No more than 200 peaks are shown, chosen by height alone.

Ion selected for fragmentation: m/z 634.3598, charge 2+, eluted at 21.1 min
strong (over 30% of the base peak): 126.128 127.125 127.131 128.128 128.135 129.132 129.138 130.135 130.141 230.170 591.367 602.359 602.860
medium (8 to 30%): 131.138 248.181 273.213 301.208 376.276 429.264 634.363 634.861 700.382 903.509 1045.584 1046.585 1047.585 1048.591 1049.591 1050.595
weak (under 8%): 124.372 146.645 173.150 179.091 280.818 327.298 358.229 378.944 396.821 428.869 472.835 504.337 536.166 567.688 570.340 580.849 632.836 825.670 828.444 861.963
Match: [TMT6plex]-AGAM[Oxidation]TSQK[TMT6plex]
Conf.: 0.99
Molecular formula: C47[13C]8H96N12[15N]2O17S
Monoisotopic mass: 1266.7008 Da
Mass error: +3.4 ppm
Backbone bonds with an ion: 6 of 7
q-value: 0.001
Measured neutral mass: 1266.705 Da
Labelled peaks: 126.128 (reporter ion), 127.125 (reporter ion), 127.131 (reporter ion), 128.128 (reporter ion), 128.135 (reporter ion), 129.132 (reporter ion), 129.138 (reporter ion), 130.135 (reporter ion), 130.141 (reporter ion), 131.138 (reporter ion), 230.170 (tag ion), 273.213 (a1), 301.208 (b1), 358.229 (b2), 376.276 (y1), 429.264 (b3), 504.337 (y2), 591.367 (y3), 602.359 (prec-CH4SO^2), 602.860 (prec-CH4SO^2 iso1), 634.363 (prec^2), 634.861 (prec^2 iso1), 700.382 (b6-CH4SO), 828.444 (b7-CH4SO), 903.509 (y7-CH4SO)

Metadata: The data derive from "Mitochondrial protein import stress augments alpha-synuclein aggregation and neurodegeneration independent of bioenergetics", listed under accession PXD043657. The biological source of the sample is Mus musculus. For digestion, trypsin was used. Analysis was carried out on Orbitrap Fusion Lumos.